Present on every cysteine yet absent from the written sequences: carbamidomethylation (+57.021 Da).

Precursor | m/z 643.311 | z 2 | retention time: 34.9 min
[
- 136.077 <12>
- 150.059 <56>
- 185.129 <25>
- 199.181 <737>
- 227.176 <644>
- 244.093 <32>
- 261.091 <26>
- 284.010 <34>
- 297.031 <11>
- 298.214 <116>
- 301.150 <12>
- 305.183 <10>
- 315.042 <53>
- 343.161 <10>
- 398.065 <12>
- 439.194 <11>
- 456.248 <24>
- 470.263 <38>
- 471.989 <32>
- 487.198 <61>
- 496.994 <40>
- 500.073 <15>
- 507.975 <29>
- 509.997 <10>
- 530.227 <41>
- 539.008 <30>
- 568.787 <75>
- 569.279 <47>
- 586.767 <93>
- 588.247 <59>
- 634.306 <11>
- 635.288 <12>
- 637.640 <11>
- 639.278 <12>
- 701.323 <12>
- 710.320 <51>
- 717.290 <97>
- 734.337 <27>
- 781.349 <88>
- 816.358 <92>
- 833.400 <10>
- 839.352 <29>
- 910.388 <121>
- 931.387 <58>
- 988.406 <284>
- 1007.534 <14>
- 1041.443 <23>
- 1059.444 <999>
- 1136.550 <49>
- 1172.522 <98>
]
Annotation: 150.059 y1+, 487.198 y4+, 588.247 y5+, 717.290 y6+, 816.358 y7+, 931.387 y8+, 988.406 y9+, 1059.444 y10+, 530.227 y10++, 1172.522 y11+, 586.767 y11++, 227.176 b2+, 298.214 b3+, 470.263 b5+, 568.787 b11++, 261.091 y2-H2O+, 1041.443 y10-H2O+, 199.181 a2+, 634.306 p-H2O++, 185.129 int LA, 244.093 int AGD, 343.161 int AGDV, 439.194 int ETHA
Possible identities:
1. ILAGDVETHAEM - 99%
Formula: C54H88N14O20S; Theoretical neutral mass: 1284.6020 Da; Bond coverage: 9 of 11; Taxon: Homo sapiens; Neutral mass: 1284.607 Da; Stretches of unproven order: H9-E11

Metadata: The sample is from Homo sapiens. The peptide ions were fragmented by HCD.